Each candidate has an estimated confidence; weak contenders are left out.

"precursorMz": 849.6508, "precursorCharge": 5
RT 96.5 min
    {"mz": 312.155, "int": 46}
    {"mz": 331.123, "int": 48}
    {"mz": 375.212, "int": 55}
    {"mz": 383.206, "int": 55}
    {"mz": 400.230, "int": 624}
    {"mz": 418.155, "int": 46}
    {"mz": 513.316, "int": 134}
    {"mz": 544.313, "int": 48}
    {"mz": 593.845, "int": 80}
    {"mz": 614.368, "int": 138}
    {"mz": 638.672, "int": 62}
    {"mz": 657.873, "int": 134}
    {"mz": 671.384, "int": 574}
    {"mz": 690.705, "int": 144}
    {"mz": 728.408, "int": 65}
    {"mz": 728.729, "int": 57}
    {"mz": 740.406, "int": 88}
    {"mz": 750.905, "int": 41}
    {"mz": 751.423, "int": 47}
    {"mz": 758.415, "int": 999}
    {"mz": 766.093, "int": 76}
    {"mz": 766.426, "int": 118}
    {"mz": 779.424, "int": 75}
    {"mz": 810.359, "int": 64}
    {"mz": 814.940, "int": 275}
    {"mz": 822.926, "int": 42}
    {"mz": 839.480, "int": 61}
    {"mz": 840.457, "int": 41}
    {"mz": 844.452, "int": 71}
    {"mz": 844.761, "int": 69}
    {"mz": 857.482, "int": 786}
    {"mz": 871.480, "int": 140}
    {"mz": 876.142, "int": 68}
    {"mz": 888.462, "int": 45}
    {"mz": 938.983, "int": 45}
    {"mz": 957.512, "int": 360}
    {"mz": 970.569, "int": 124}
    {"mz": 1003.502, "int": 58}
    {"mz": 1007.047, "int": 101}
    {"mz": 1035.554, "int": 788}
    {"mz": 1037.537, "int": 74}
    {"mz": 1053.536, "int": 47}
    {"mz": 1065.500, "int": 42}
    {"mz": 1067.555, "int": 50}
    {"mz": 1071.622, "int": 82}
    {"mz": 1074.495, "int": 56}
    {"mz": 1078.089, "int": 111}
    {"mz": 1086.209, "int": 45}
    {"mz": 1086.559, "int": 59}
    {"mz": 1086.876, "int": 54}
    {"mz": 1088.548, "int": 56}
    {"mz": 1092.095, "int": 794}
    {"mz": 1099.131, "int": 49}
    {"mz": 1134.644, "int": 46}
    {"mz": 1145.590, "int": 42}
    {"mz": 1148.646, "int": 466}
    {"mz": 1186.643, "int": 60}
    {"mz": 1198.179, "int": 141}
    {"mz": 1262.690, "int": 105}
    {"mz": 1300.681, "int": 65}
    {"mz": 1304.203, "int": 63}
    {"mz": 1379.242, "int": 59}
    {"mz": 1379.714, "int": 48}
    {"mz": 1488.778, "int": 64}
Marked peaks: 400.230 = y3, 513.316 = y4, 614.368 = y5, 671.384 = y6, 758.415 = y7, 857.482 = y8, 970.569 = y9, 1071.622 = y10, 1186.643 = y11, 1300.681 = y12, 1488.778 = y14, 375.212 = b6²⁺, 544.313 = b10²⁺, 593.845 = b11²⁺, 657.873 = b12²⁺, 750.905 = b13²⁺, 779.424 = b14²⁺, 814.940 = b15²⁺, 871.480 = b16²⁺, 957.512 = b18²⁺, 638.672 = b18³⁺, 1007.047 = b19²⁺, 1035.554 = b20²⁺, 690.705 = b20³⁺, 1092.095 = b21²⁺, 728.408 = b21³⁺, 1148.646 = b22²⁺, 766.093 = b22³⁺, 1198.179 = b23²⁺, 1262.690 = b24²⁺, 383.206 = y3-NH3, 740.406 = y7-H2O, 839.480 = y8-H2O, 840.457 = y8-NH3, 1304.203 = b25-H2O²⁺, 331.123 = internal TND, 418.155 = internal STND, 766.426 = b22³⁺ isotope
Peptide: RRHEGLPGLAVQWGAIGDVGILVETMSTNDTIVSGTLPQR
Conf.: near certain, 99%
Chemical formula: C184H303N55O58S
Calculated monoisotopic mass: 4243.2172 Da
Mass error: +0.1 ppm
Explained intensity: 85%
From protein: Fatty acid synthase (FASN, P49327)
Protein's organism: Homo sapiens
Precursor neutral mass: 4243.218 Da

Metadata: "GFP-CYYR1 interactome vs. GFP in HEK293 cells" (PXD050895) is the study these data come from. The sample was prepared from Homo sapiens. Conditions of this sample: strain: HEK293; material: cell lysate; extract: GFP-Trap affinity pull-down. Cleavage enzyme: trypsin. MS2 spectra: HCD, acquired on Q Exactive HF-X.